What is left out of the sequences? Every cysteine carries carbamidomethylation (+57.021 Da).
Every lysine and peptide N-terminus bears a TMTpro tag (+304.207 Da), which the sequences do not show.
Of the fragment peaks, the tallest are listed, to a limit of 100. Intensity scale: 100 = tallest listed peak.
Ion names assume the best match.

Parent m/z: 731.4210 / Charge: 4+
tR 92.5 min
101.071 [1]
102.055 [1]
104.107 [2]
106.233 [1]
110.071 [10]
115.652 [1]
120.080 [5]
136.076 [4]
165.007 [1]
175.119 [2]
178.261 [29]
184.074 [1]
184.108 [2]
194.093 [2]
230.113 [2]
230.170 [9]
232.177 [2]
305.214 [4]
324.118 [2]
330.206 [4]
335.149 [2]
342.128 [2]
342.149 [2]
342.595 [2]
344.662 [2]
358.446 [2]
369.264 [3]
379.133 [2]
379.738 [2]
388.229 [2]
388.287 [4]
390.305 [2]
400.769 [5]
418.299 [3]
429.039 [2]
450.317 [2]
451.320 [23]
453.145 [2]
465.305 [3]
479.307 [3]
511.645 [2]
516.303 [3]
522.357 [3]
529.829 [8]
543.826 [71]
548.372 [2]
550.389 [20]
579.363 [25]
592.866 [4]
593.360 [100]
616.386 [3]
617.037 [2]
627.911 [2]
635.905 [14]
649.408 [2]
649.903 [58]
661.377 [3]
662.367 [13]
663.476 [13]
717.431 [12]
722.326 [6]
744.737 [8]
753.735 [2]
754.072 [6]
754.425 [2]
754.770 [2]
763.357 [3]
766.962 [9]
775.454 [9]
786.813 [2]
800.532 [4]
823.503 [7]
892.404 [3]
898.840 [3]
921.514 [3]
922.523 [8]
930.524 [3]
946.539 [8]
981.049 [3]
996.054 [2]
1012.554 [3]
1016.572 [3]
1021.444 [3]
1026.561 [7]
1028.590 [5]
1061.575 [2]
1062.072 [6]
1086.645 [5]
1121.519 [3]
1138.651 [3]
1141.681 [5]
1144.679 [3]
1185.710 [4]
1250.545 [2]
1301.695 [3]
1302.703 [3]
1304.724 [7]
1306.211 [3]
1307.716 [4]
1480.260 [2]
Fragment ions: 451.32 = y1 +K | 550.39 = y2 +V | 663.48 = y3 +L | 800.53 = y4 +H | 400.77 = y4++ | 516.30 = y6++ +CA | 418.30 = b1 +I | 662.37 = b3 +ED | 775.45 = b4 +I | 717.43 = b7++ +PKE | 766.96 = b8++ +V | 823.50 = b9++ +L | 946.54 = b11++ +MD | 1026.56 = b12++ +C | 1062.07 = b13++ +A | 754.07 = b14+++ +H | 390.31 = a1 | 102.06 = imm. E | 110.07 = imm. H | 305.21 = cleaved tag
Peptide call: IEDIPKEVLMDCAHLVK
Confidence in the match: 99%
Alternative assignments: nothing close
Elemental formula: C112[13C]21H223N25[15N]6O36S2
Theoretical neutral mass: 2921.6540 Da
Mass error: +0.3 ppm
Matched intensity: 24%
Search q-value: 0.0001
Residues whose order the peaks leave open: E2-D3, P5-E7, M10-D11

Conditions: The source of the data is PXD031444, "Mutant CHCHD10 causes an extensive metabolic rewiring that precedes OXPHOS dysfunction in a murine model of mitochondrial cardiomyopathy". The sample originates from Mus musculus. Experimental condition: material: heart. The proteins underwent trypsin digestion. Precursors were fragmented using HCD; instrument: Orbitrap Fusion Lumos.